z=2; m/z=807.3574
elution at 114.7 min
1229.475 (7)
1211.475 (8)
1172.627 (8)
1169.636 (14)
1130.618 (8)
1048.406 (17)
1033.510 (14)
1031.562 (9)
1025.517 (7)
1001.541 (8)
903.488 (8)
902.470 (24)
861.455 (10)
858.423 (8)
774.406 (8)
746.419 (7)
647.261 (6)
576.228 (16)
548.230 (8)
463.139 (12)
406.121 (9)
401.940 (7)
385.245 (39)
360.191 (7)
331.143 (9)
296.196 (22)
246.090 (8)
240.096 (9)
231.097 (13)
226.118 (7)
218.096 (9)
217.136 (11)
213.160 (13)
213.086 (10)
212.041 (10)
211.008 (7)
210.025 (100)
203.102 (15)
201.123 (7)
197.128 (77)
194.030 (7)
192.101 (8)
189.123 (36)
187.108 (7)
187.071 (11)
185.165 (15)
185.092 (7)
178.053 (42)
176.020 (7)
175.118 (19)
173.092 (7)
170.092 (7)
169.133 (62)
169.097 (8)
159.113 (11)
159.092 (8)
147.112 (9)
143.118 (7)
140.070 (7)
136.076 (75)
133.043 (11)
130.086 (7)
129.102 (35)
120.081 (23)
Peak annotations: 136.076 (Imm-Y), 385.245 (y4+), 189.123 (y2+), 296.196 (int. PVV), 1048.406 (b10-H2O+), 576.228 (b5+), 463.139 (b4+), 133.043 (Imm-C(cam)), 331.143 (int. C[+57.0215]GI), 218.096 (a2+), 406.121 (b3+), 548.230 (a5+), 1211.475 (b11-H2O+), 246.090 (b2+), 360.191 (int. YPV), 1229.475 (b11+), 647.261 (b6+)
Assignment: NMC[+57.0215]GIATC[+57.0215]ASYPVVA, probability 99%
Molecular formula: C67H108N18O22S3
Precursor mass error: -2.8 ppm
Bond coverage: 7 of 14
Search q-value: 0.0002
Residues the ladder does not order: N1-M2, T7-Y11, P12-V13, V14-A15

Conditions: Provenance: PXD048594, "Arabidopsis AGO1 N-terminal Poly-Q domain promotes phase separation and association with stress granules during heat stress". organism=Arabidopsis thaliana. Experimental condition: material: seedlings, GFP immunoprecipitate. enzyme=trypsin. The data come from Q Exactive Plus.